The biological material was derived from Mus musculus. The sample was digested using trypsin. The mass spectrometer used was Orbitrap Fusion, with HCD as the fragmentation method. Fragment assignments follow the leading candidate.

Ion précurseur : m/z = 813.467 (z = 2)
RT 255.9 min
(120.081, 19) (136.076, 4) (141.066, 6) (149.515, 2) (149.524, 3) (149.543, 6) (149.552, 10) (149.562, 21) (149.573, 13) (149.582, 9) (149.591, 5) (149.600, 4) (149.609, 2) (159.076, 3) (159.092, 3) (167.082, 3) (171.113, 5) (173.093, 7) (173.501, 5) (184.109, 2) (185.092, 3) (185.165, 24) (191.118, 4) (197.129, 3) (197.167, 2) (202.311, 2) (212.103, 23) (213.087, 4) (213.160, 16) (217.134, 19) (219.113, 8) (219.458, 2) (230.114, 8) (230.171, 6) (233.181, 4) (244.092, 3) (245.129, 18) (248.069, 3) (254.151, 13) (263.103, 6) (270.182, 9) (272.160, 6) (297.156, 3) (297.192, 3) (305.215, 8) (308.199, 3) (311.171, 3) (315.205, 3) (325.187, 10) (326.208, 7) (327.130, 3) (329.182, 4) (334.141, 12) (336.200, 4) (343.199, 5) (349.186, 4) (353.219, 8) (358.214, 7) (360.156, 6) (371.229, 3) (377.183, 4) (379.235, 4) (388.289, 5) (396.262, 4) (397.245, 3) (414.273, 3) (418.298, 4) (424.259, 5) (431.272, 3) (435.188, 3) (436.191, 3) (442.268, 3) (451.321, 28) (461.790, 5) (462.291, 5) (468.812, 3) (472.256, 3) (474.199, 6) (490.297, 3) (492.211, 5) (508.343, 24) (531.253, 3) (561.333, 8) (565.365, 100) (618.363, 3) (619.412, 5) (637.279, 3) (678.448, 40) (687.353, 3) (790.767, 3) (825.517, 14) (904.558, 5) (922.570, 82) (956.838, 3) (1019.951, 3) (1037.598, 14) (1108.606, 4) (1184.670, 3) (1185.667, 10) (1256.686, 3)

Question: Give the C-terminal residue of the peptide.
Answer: Lysine (K).

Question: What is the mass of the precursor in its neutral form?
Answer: 1624.919 Da, obtained as 2 × (m/z − 1.00728).

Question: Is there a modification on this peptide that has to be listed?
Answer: Yes; a TMTpro tag on K13.

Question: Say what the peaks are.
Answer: 120.081 immonium F, 141.066 int. GT-H2O, 159.076 int. GT, 171.113 int. LG, 173.093 int. TA, 185.092 int. DP-CO, 185.165 a2, 191.118 int. AF-CO, 212.103 int. GTA-H2O, 213.087 int. DP, 213.160 b2, 217.134 int. PF-CO, 219.113 int. AF, 230.114 int. GTA, 245.129 int. PF, 254.151 int. LGT-H2O, 263.103 int. FD, 270.182 b3, 272.160 int. LGT, 305.215 intact tag, 334.141 int. AFD, 343.199 int. LGTA, 353.219 b4-H2O, 358.214 int. PFL, 360.156 int. FDP, 371.229 b4, 377.183 int. GTAF, 414.273 a5, 424.259 b5-H2O, 435.188 int. TAFD, 442.268 b5, 451.321 y1, 461.790 y6++, 462.291 y6++ isotope, 472.256 int. PFLGG, 508.343 y2, 565.365 y3, 678.448 y4, 825.517 y5, 922.570 y6, 1037.598 y7, 1184.670 y8

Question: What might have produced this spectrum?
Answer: VLGTAFDPFLGGK[TMTpro] - high, 99%

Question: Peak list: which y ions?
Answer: y1, y2, y3, y4, y5, y6, y7 and y8.

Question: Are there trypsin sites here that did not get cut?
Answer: There are none.

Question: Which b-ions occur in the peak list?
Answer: b2, b3, b4 and b5.